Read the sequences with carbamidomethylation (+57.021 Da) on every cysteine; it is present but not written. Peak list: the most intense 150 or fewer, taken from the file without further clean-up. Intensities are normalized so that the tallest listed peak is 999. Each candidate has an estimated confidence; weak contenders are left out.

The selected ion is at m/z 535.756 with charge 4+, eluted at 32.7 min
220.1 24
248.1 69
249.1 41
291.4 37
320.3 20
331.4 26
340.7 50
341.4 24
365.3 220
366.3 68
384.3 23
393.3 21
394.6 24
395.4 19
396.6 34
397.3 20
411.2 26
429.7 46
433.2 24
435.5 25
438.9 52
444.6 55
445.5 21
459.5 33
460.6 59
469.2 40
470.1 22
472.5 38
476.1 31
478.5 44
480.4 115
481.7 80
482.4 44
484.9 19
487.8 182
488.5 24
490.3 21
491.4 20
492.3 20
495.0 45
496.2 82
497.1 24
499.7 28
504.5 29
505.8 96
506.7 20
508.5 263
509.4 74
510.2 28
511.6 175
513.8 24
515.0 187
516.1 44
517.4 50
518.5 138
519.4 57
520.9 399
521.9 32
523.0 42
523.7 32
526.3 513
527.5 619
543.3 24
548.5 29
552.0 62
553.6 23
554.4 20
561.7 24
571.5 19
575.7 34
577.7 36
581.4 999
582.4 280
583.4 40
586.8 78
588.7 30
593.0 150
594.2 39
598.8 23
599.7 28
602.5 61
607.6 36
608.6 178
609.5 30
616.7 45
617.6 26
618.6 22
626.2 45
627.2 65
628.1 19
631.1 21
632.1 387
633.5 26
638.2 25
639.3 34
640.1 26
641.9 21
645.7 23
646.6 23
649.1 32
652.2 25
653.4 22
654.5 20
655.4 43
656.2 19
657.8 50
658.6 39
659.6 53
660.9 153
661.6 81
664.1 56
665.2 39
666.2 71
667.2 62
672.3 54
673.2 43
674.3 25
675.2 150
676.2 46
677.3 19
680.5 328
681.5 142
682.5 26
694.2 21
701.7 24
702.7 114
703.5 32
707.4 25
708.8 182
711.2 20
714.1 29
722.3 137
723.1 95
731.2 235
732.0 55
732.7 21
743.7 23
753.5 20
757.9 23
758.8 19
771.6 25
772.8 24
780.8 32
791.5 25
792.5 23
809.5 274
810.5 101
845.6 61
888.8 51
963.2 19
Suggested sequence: CSYDEHAKLVQEVTDFAK
Probability correct: 99%
Modifications: only the fixed ones
Chemical formula: C93H142N24O32S
Theoretical neutral mass: 2138.9943 Da
Matched intensity: 42%
Cleavages seen: 10 of 17
Source protein: Albumin (Alb, P07724)
Residues: 58-75
Stretches of unproven order: Y3-D4, A7-Q11, F16-K18
Ions assigned: 365.3 = y3, 366.3 = y3 iso1, 480.4 = y4, 496.2 = y13^3 or b8^2, 520.9 = b13^3, 526.3 = b4, 581.4 = y5, 582.4 = y5 iso1, 593.0 = b15^3, 632.1 = y16^3, 655.4 = b5, 660.9 = y17^3, 675.2 = y12^2, 680.5 = y6, 681.5 = y6 iso1, 731.2 = b12^2, 809.5 = y7, 810.5 = y7 iso1

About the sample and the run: The sample originates from Mus musculus. The study asks which retinal proteins change with elevated intraocular pressure in the magnetic microbead mouse model of glaucoma, with sex as a biological variable. Retinas from male and female ocular hypertensive and normotensive mice (n=4 per group) were analysed by label-free shotgun proteomics, with duplicate injections. The proteins underwent trypsin digestion. The mass spectrometer used for acquisition was LTQ Orbitrap Velos. MS2 resolution: low (0.5 m/z tolerance).